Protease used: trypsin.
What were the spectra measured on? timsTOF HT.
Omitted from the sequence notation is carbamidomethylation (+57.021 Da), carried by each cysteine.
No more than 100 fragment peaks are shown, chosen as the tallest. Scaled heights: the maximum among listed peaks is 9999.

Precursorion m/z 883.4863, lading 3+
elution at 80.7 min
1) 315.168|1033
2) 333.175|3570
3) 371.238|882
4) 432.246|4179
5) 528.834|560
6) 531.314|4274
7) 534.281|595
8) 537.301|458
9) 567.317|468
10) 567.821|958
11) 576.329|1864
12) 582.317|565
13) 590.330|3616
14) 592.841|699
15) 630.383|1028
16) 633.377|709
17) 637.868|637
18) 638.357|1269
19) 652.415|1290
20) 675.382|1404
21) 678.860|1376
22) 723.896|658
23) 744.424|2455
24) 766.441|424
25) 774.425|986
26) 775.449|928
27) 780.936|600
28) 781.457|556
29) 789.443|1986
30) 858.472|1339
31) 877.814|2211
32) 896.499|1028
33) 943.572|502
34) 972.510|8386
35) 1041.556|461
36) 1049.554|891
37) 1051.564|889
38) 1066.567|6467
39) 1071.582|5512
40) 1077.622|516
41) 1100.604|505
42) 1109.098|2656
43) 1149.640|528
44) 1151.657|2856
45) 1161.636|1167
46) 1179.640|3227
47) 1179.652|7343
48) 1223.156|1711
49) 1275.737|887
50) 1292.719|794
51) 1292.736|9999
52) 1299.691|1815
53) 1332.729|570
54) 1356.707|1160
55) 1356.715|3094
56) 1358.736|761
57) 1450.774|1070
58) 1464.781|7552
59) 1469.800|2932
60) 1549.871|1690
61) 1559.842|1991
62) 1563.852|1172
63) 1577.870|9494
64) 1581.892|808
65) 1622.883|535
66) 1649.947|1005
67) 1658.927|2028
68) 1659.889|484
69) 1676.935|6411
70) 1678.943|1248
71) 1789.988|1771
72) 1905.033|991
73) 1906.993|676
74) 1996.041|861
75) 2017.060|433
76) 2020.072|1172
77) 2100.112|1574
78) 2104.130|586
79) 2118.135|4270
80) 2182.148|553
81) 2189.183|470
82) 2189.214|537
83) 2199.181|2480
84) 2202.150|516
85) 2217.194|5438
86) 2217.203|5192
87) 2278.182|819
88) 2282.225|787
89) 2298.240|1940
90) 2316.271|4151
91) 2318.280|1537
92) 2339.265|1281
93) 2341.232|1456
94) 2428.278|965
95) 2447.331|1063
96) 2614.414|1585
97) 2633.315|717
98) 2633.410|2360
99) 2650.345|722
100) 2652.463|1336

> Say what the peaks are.
y3+ +EGK 333.175; y4+ +V 432.246; y5+ +V 531.314; y6+ +V 630.383; y7+ +N 744.424; y8+ +N 858.472; y9+ +N 972.510; y10+ +V 1071.582; y11++ +L 592.841; y12+ +D 1299.691; y13+ +G 1356.715; y13++ 678.860; y14+ +I 1469.800; b3+ +TIR 371.238; b6+ +PAI 652.415; b10+ 1066.567; b11+ +L 1179.652; b11++ 590.330; b12+ +I 1292.736; b13++ +G 675.382; b14+ +D 1464.781; b15+ +L 1577.870; b15++ 789.443; b16+ +V 1676.935; b18+ +NN 1905.033; b20+ +NV 2118.135; b21+ +V 2217.203; b21++ 1109.098; b22+ +V 2316.271; b23++ +E 1223.156; y3-H2O+ 315.168; y16-NH3+ 1622.883; b11-H2O+ 1161.636; b12-H2O++ 637.868; b12-NH3++ 638.357; b13-NH3+ 1332.729; b14-H2O++ 723.896; b16-H2O+ 1658.927; b20-H2O+ 2100.112; b21-H2O+ 2199.181; b22-H2O++ 1149.640; b23-NH3+ 2428.278; a11+ 1151.657; a15+ 1549.871; a21+ 2189.214; parent-NH3+++ 877.814

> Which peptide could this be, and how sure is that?
TIRPAIQDNGLIGDLVNNNVVVEGK
Reliability: very strong, 99%